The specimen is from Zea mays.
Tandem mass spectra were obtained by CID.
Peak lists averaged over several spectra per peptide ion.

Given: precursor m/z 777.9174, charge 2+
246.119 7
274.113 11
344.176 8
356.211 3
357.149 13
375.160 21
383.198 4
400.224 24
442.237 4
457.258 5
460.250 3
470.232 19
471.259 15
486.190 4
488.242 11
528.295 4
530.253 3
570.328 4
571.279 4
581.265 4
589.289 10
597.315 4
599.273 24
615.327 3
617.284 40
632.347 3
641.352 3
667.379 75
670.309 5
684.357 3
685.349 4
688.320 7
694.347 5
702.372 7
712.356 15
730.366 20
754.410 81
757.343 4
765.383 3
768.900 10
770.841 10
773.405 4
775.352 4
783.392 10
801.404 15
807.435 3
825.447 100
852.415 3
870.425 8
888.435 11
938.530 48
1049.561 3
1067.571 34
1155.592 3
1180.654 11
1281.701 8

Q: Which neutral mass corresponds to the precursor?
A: 1553.820 Da [(m/z − 1.00728) × 2].

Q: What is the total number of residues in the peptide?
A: Peptide length = 14 residues.

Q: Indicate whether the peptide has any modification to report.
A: No modifications to list.

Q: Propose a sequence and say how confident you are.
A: SWTLEIASPVAPQR 0.99

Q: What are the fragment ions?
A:
246.12 a2+
274.11 b2+
344.18 TLE internal
356.21 LEI internal
357.15 b3-H2O+
375.16 b3+
383.20 y3-NH3+
400.22 y3+
457.26 TLEI internal
460.25 a4+
470.23 b4-H2O+
471.26 y4+
488.24 b4+
530.25 WTLE internal
570.33 y5+
589.29 a5+
599.27 b5-H2O+
617.28 b5+
632.35 y12-H2O++
641.35 y12++
667.38 y6+
702.37 a6+
712.36 b6-H2O+
730.37 b6+
754.41 y7+
768.90 parent-H2O++
773.41 a7+
783.39 b7-H2O+
801.40 b7+
807.44 y8-H2O+
825.45 y8+
870.43 b8-H2O+
888.44 b8+
938.53 y9+
1049.56 y10-H2O+
1067.57 y10+
1155.59 b11+
1180.65 y11+
1281.70 y12+

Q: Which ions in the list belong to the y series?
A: y3, y4, y5, y6, y7, y8, y9, y10, y11 and y12.

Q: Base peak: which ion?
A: m/z 825.447 represents y8+, namely the last 8 residues (ASPVAPQR), charge 1+.